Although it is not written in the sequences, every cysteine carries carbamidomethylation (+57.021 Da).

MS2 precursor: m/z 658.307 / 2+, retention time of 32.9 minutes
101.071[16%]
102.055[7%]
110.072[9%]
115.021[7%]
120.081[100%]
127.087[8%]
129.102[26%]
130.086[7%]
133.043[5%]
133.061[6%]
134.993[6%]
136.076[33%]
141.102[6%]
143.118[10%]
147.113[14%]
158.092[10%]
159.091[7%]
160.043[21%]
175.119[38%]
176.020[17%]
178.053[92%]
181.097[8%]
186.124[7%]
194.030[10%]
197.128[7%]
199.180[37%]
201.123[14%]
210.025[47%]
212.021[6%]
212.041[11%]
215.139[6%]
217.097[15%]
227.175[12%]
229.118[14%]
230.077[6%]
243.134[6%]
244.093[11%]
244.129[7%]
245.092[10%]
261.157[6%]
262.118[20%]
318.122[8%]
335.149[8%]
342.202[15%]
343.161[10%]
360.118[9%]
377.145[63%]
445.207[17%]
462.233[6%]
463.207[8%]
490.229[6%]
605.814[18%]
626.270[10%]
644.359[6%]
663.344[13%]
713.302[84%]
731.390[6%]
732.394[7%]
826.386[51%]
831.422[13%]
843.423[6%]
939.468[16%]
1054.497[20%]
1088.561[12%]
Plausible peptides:
1. FNDLISYQCR	99%
Molecular formula: C57H86N16O18S | Theoretical neutral mass: 1314.6027 Da | Intensity explained: 56% | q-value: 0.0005 | Measured neutral mass: 1314.599 Da | Stretches of unproven order: F1-N2
Annotated peaks:
101.071[16%] (imm. Q)
102.055[7%] (n/a)
110.072[9%] (n/a)
115.021[7%] (n/a)
120.081[100%] (imm. F)
127.087[8%] (n/a)
129.102[26%] (n/a)
130.086[7%] (n/a)
133.043[5%] (imm. C(cam))
133.061[6%] (n/a)
134.993[6%] (n/a)
136.076[33%] (imm. Y)
141.102[6%] (n/a)
143.118[10%] (n/a)
147.113[14%] (n/a)
158.092[10%] (y1-NH3)
159.091[7%] (n/a)
160.043[21%] (n/a)
175.119[38%] (y1)
176.020[17%] (n/a)
178.053[92%] (n/a)
181.097[8%] (n/a)
186.124[7%] (n/a)
194.030[10%] (n/a)
197.128[7%] (n/a)
199.180[37%] (internal LI-CO)
201.123[14%] (internal IS)
210.025[47%] (n/a)
212.021[6%] (n/a)
212.041[11%] (n/a)
215.139[6%] (n/a)
217.097[15%] (n/a)
227.175[12%] (internal LI)
229.118[14%] (internal DL)
230.077[6%] (internal ND)
243.134[6%] (n/a)
244.093[11%] (n/a)
244.129[7%] (n/a)
245.092[10%] (b2-NH3)
261.157[6%] (n/a)
262.118[20%] (b2)
318.122[8%] (y2-NH3)
335.149[8%] (y2)
342.202[15%] (internal DLI)
343.161[10%] (internal NDL)
360.118[9%] (b3-NH3)
377.145[63%] (b3)
445.207[17%] (n/a)
462.233[6%] (a4)
463.207[8%] (y3)
490.229[6%] (b4)
605.814[18%] (n/a)
626.270[10%] (y4)
644.359[6%] (n/a)
663.344[13%] (n/a)
713.302[84%] (y5)
731.390[6%] (n/a)
732.394[7%] (n/a)
826.386[51%] (y6)
831.422[13%] (n/a)
843.423[6%] (n/a)
939.468[16%] (y7)
1054.497[20%] (y8)
1088.561[12%] (n/a)

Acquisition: The sample comes from Macrostomum lignano. Sample details: strain: DV1; material: adhesive footprints. Peptides were produced with trypsin as the protease. Fragmentation by HCD; spectra measured on Q Exactive.